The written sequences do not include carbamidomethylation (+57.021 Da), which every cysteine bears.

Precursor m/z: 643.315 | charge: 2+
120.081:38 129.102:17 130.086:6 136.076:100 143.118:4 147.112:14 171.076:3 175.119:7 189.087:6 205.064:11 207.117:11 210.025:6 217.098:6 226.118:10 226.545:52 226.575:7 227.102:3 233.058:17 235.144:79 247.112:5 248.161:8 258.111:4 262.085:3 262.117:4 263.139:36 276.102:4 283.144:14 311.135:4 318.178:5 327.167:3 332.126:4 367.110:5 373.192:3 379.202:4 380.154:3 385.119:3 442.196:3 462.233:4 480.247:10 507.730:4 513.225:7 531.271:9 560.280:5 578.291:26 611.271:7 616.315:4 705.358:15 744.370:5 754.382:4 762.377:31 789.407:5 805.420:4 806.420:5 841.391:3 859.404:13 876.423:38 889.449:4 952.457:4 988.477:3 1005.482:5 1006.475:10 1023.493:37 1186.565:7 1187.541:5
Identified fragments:
y1 +K	147.11
y2 +T	248.16
y3 +M	379.20
y4 +T	480.25
y6 +PQ	705.36
y7 +G	762.38
y8 +N	876.42
y9 +F	1023.49
y10 +Y	1186.57
b2 +VY	263.14
y1-H2O	129.10
y1-NH3	130.09
y4-H2O	462.23
y7-H2O	744.37
y8-NH3	859.40
y9-H2O	1005.48
y9-NH3	1006.48
a2	235.14
int PQ	226.12
int FN	262.12
int PQT	327.17
imm. F	120.08
imm. Y	136.08
Candidate sequences:
1. VYFNGPQTMTK, 99%
Mods: none
Molecular formula: C58H88N14O17S
Monoisotopic mass: 1284.6173 Da
Explained intensity: 63%
Bond coverage: 9 of 10
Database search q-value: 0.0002
Observed mass: 1284.615 Da
Order taken from the database: P6-Q7

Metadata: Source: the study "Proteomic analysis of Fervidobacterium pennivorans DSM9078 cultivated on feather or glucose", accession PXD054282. The sample comes from Fervidobacterium pennivorans DSM 9078. Experimental condition: strain: DSM 9078; genome: CP003260. Protein cleavage by trypsin. Analysis was carried out on Orbitrap Exploris 480.